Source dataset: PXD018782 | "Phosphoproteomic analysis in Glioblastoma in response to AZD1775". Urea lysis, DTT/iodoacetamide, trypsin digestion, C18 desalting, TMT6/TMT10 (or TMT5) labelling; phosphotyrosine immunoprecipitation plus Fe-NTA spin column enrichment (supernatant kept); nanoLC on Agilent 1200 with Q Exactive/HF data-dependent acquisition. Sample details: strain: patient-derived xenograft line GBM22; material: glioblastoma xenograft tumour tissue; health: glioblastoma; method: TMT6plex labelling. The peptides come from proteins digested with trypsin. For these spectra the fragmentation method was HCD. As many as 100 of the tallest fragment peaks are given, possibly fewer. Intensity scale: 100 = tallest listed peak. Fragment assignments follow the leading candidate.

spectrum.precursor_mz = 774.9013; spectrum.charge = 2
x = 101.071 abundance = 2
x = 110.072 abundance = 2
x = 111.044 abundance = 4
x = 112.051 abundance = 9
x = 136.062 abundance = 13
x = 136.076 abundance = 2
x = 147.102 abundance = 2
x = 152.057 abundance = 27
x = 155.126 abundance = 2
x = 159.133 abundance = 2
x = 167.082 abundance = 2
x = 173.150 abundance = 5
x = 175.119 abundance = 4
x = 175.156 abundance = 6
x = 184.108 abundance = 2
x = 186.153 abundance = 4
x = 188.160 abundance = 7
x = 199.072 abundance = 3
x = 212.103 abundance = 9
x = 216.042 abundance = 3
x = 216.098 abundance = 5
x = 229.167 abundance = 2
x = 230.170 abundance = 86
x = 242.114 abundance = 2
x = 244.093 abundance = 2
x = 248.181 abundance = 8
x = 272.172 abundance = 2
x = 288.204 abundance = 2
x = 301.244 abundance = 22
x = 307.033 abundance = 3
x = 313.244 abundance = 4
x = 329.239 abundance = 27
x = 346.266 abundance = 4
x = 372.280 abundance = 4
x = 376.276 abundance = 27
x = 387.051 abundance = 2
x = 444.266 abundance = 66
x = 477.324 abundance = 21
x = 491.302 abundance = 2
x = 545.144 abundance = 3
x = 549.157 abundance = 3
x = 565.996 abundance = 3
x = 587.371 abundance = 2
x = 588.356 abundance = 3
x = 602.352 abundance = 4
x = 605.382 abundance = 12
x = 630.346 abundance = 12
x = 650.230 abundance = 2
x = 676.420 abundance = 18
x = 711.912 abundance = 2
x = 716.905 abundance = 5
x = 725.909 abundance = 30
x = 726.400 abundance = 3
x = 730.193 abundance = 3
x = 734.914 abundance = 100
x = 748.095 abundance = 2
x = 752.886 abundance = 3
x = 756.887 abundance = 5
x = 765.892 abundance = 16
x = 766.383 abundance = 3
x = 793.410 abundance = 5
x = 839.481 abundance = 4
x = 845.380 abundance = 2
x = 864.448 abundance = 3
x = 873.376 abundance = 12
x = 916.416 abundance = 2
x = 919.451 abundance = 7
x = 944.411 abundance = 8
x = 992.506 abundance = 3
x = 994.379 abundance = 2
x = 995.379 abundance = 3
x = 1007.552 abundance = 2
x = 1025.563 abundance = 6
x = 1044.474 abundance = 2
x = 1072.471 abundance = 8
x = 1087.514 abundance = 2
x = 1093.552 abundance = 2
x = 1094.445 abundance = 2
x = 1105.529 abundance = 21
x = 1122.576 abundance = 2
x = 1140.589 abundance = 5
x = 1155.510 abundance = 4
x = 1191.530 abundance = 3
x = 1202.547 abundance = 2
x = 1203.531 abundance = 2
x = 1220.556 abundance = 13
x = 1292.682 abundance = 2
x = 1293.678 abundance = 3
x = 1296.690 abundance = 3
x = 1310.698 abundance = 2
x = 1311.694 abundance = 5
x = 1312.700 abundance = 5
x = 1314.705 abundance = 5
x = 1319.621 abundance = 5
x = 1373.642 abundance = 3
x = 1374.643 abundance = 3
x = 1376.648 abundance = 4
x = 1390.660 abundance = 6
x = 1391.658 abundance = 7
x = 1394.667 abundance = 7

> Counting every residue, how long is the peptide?
It contains 8 residues.

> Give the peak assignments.
376.276,y1
477.324,y2
605.382,y3
676.420,y4
919.451,y5
1105.529,y6
1220.556,y7
329.239,b1
444.266,b2
630.346,b3
873.376,b4
944.411,b5
1072.471,b6
587.371,y3-H2O
588.356,y3-NH3
1087.514,y6-H2O
1202.547,y7-H2O
1203.531,y7-NH3
1155.510,b7-H2O
301.244,a1
602.352,a3
845.380,a4
916.416,a5
1044.474,a6
725.909,p-H3PO4 2+
765.892,p-H2O 2+
766.383,p-NH3 2+
545.144,int. DWY(+79.97)
101.071,immonium Q
136.076,immonium Y
216.042,immonium Y(ph)
230.170,whole tag

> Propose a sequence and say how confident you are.
(+229.16)-VDWY(+79.97)AQTK(+229.16) (firm)

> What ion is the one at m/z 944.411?
Peak at m/z 944.411, assigned b5: the first 5 residues (VDWYA), charge 1+.

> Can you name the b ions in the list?
b1, b2, b3, b4, b5 and b6.

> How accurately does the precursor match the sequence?
The calculated m/z equals 774.8968; accordingly, the error equals +5.8 ppm.

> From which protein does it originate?
DENN domain-containing protein 2A (DENND2A, Q9ULE3), residues 350 to 357.